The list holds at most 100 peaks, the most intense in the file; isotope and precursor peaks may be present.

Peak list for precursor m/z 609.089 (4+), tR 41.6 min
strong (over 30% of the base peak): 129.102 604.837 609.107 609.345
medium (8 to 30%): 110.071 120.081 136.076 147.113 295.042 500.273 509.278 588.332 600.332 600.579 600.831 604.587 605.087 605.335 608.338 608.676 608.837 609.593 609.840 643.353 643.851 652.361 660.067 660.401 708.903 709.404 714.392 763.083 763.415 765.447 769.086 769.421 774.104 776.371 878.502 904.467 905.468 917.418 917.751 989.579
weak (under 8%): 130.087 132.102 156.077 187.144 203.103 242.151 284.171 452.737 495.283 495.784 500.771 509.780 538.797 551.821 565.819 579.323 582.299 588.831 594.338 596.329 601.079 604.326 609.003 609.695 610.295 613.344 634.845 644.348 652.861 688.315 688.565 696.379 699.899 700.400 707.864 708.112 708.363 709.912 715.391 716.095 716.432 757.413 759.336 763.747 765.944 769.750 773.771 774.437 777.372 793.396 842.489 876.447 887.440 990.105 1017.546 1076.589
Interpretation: NGYRLGDKILQVSFKTNKSHK [near certain]
Mods: none; Molecular formula: C108H177N33O31; Share of listed intensity explained: 55%; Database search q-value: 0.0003; Protein's organism: Homo sapiens; Observed mass: 2432.327 Da
What each peak is: Imm-H 110.071; Imm-F 120.081; y(1)-H2O 129.102; y(1)-NH3 130.087; Imm-Y 136.076; y(1) 147.113; int(LQ) 242.151; y(2) 284.171; b(8)++ 452.737; y(8)++ 495.283; y(8)++ iso1 495.784; b(9)-H2O++ 500.273; b(9)-H2O++ iso1 500.771; b(9)++ 509.278; b(9)++ iso1 509.780; y(9)++ 538.797; b(10)++ 565.819; y(10)-H2O++ 579.323; y(10)++ 588.332; y(10)++ iso1 588.831; b(5) 604.326; prec-H2O++++ 604.587; prec-NH3++++ 604.837; prec-NH3++++ iso1 605.087; prec-NH3++++ iso2 605.335; y(5) 613.344; y(11)-H2O++ 643.353; y(11)-NH3++ 643.851; y(11)-NH3++ iso1 644.348; y(11)++ 652.361; y(11)++ iso1 652.861; y(6)-H2O 696.379; y(12)-H2O++ 699.899; y(12)-H2O++ iso1 700.400; y(12)++ 708.903; y(12)++ iso1 709.404; y(12)++ iso2 709.912; y(6) 714.392; y(6) iso1 715.391; b(7)-NH3 759.336; b(20)+++ 763.083; b(20)+++ iso1 763.415; b(20)+++ iso2 763.747; y(13)++ 765.447; y(13)++ iso1 765.944; y(20)+++ 773.771; y(20)+++ iso1 774.104; y(20)+++ iso2 774.437; b(7) 776.371; b(7) iso1 777.372; y(7) 842.489; y(15)-NH3++ 878.502; b(8)-NH3 887.440; b(8) 904.467; b(8) iso1 905.468; b(9) 1017.546; y(9) 1076.589

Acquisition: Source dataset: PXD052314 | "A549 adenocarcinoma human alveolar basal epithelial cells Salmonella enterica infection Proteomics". Species listed for the study: Escherichia coli and Homo sapiens. The sample: strain: A549; material: cells. The spectra come from peptides that were not subjected to protease digestion. Run on Orbitrap Exploris 480, fragmented with HCD.